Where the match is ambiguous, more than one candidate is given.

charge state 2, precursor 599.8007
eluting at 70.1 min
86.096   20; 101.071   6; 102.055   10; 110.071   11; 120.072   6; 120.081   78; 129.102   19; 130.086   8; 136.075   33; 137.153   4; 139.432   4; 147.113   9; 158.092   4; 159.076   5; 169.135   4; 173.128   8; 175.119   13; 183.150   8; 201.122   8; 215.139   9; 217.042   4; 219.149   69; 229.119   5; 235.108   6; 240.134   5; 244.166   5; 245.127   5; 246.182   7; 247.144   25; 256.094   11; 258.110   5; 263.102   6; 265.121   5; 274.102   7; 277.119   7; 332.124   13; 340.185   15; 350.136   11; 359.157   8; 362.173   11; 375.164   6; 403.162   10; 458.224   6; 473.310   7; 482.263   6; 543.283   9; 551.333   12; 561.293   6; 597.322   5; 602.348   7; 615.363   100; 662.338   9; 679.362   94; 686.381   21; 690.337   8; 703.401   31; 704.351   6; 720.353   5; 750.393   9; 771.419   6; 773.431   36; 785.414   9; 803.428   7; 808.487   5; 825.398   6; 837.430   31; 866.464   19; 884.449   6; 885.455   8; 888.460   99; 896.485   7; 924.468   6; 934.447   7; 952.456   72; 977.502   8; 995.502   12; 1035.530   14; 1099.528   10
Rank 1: VFDSAPFLM(+15.99)R
Probability correct: 99%
Molecular formula: C55H83N13O15S | Calculated monoisotopic mass: 1197.5852 Da | Precursor error: +1.3 ppm | Explained intensity: 62% | Protein: PLU-1 family protein (TGME49_253750, S8F7G4) | Location: 376-385 | Species: Toxoplasma gondii
Peak labels:
615.363 → y5-CH4SO
888.460 → y8-CH4SO
679.362 → y5
120.081 → F immonium
952.456 → y8
219.149 → a2
773.431 → y7-CH4SO
837.430 → y7
247.144 → b2
86.096 → L/I immonium
340.185 → y5^2+
1035.530 → y9-CH4SO
175.119 → y1
332.124 → int(FDS-H2O)
362.173 → b3
350.136 → int(FDS)
256.094 → int(DSA-H2O)
1099.528 → y9
750.393 → y6
662.338 → y5-NH3
934.447 → y8-H2O
274.102 → int(DSA)
158.092 → y1-NH3

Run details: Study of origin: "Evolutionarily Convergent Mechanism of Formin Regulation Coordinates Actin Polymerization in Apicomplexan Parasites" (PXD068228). The biological material was derived from Toxoplasma gondii ME49. Recorded for this sample: strain: ME49; extract: in-gel tryptic digest. Enzymatic digestion was performed using trypsin. Measurements were performed with Orbitrap Eclipse as the instrument.